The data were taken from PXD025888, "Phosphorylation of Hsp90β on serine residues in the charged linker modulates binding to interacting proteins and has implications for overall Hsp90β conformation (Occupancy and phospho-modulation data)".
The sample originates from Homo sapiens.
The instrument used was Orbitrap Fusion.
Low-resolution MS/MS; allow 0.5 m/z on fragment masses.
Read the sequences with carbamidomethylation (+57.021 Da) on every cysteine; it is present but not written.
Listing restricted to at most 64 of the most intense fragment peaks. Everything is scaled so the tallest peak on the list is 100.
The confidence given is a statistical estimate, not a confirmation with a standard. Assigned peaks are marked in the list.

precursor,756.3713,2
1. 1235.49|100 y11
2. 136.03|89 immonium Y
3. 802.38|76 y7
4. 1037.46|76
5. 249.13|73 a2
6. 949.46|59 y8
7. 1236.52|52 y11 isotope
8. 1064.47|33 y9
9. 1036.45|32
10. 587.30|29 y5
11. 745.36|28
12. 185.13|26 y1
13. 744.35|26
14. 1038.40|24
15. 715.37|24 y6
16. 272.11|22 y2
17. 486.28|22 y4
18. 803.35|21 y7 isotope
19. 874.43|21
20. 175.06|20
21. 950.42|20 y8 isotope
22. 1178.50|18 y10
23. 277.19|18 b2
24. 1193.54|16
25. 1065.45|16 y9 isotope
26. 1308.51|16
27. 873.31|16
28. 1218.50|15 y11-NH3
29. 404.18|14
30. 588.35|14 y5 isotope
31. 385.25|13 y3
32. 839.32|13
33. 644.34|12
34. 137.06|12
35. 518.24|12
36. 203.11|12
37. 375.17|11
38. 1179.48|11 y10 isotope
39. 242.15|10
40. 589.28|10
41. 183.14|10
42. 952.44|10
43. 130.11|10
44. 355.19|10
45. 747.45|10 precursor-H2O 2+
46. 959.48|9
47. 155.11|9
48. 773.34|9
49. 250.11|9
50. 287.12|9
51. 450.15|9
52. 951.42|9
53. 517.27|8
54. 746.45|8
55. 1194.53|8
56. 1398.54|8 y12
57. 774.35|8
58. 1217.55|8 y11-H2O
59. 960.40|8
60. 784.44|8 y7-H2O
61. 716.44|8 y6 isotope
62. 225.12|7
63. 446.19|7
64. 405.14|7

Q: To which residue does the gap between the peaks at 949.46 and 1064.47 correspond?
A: Gap: 115.01 | Match: aspartate (D) | Residue mass: 115.03

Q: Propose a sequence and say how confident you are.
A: LYGNDFSQTTISR[+10.0083] [99%]

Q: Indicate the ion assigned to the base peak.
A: The ion at m/z 1235.49 is y11, corresponding to the last 11 residues (GNDFSQTTISR), charge 1+.